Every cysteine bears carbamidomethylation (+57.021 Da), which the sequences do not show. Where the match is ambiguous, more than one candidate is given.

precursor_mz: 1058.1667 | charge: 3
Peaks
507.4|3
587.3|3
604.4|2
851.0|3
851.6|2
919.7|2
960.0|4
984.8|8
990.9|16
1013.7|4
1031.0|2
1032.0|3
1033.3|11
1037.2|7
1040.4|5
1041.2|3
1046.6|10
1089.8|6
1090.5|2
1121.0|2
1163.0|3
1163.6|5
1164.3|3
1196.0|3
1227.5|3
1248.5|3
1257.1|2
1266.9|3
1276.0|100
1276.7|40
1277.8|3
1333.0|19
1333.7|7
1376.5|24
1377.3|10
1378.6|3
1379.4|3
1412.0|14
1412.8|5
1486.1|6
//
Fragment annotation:
* 1013.7 = y8
* 507.4 = y8^2+
* 1033.3 = y17^2+
* 1089.8 = y18^2+ +I
* 1163.0 = y19^2+ +F
* 1276.0 = y21^2+ +PQ(+0.98)
* 1333.0 = y22^2+ +N
* 1376.5 = y23^2+ +S
* 1412.0 = y24^2+ +A
* 990.9 = y25^3+ +F
* 604.4 = b6-18
* 1090.5 = b10-18
Potential peptides:
- TTFASNPQ(+0.98)FIFDITESEDDPMFHLLQK (0.40)
- TTFASNPQFIFDITESEDDPMFHLLQ(+0.98)K (0.10)
- TTFASN(+0.98)PQFIFDITESEDDPMFHLLQK (0.10)
- other (0.40)

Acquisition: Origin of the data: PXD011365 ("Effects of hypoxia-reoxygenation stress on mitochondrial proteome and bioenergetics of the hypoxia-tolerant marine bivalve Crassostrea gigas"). Sample origin: Magallana gigas. The sample: material: gill mitochondria; extract: phosphoprotein-enriched mitochondrial proteins. Proteolysis was carried out with trypsin. Fragments were measured at unit resolution, so match them within 0.5 m/z.